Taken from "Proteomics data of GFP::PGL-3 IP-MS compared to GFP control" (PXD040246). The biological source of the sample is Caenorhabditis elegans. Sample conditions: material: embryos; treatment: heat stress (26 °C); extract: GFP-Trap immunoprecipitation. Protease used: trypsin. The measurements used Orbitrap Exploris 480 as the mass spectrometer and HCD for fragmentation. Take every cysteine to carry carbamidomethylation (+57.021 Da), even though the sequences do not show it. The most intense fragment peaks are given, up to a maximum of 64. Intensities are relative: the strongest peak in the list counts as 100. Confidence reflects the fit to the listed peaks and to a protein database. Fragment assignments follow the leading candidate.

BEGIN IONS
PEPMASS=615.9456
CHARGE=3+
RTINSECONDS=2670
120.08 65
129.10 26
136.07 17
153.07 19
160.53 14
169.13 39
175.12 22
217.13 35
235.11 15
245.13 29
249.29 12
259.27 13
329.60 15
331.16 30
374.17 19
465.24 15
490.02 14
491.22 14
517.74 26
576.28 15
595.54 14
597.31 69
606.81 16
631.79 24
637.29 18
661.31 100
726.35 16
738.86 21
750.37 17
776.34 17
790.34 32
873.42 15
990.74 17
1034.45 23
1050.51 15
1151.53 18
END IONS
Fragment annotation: 175.12 is y1+, 661.31 is y5+, 331.16 is y5++, 790.34 is y6+, 517.74 is y8++, 491.22 is b5+, 597.31 is y5-CH4SO+, 726.35 is y6-CH4SO+, 873.42 is y7-CH4SO+, 374.17 is int PFE, 120.08 is imm(F)
Leading candidate: QAFSGFSSPFEPNM(+15.99)QR
Est. probability: 90%
Chemical formula: C81H116N22O26S; Calculated mass: 1844.8152 Da; Backbone bonds with an ion: 5 of 15; Organism: Caenorhabditis elegans; Neutral mass: 1844.815 Da